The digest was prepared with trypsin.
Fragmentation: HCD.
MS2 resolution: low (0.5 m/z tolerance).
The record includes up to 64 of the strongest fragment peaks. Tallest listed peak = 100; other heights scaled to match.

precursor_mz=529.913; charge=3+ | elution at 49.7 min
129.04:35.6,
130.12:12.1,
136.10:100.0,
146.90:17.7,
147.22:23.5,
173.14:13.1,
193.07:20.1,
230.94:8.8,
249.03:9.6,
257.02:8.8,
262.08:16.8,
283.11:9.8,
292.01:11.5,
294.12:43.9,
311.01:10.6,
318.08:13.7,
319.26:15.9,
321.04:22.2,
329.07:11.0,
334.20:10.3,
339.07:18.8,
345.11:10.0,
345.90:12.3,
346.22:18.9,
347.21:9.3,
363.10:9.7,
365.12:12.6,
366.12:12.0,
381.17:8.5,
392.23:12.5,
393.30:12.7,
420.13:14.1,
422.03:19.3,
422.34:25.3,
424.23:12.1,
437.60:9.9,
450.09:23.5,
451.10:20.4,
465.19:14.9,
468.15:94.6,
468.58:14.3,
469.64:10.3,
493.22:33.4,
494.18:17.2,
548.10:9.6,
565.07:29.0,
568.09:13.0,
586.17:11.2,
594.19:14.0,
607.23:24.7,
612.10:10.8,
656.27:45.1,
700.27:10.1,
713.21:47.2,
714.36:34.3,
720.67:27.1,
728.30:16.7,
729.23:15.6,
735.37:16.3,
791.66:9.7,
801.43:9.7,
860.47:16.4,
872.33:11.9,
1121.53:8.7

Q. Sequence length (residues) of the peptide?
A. 14 residues long.

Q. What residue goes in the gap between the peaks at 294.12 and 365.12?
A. The difference is 71.00, which corresponds to alanine (A), residue mass 71.04.

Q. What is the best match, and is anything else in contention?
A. SNHEPYFGYAGAFK
Confidence: 99%

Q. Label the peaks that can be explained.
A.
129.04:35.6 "y1-H2O",
130.12:12.1 "?",
136.10:100.0 "immonium Y",
146.90:17.7 "?",
147.22:23.5 "y1",
173.14:13.1 "?",
193.07:20.1 "?",
230.94:8.8 "?",
249.03:9.6 "?",
257.02:8.8 "?",
262.08:16.8 "?",
283.11:9.8 "b5 2+",
292.01:11.5 "?",
294.12:43.9 "y2",
311.01:10.6 "a3",
318.08:13.7 "?",
319.26:15.9 "?",
321.04:22.2 "b3-H2O",
329.07:11.0 "?",
334.20:10.3 "?",
339.07:18.8 "b3",
345.11:10.0 "?",
345.90:12.3 "?",
346.22:18.9 "?",
347.21:9.3 "?",
363.10:9.7 "?",
365.12:12.6 "y3",
366.12:12.0 "?",
381.17:8.5 "?",
392.23:12.5 "?",
393.30:12.7 "?",
420.13:14.1 "?",
422.03:19.3 "?",
422.34:25.3 "y4",
424.23:12.1 "?",
437.60:9.9 "?",
450.09:23.5 "b4-H2O",
451.10:20.4 "?",
465.19:14.9 "?",
468.15:94.6 "b4",
468.58:14.3 "?",
469.64:10.3 "?",
493.22:33.4 "y5",
494.18:17.2 "?",
548.10:9.6 "b9 2+ or b5-NH3",
565.07:29.0 "b5",
568.09:13.0 "?",
586.17:11.2 "?",
594.19:14.0 "?",
607.23:24.7 "?",
612.10:10.8 "b11 2+",
656.27:45.1 "y6",
700.27:10.1 "?",
713.21:47.2 "y7",
714.36:34.3 "?",
720.67:27.1 "?",
728.30:16.7 "b6",
729.23:15.6 "?",
735.37:16.3 "?",
791.66:9.7 "?",
801.43:9.7 "?",
860.47:16.4 "y8",
872.33:11.9 "?",
1121.53:8.7 "?"

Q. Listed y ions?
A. y1, y2, y3, y4, y5, y6, y7 and y8.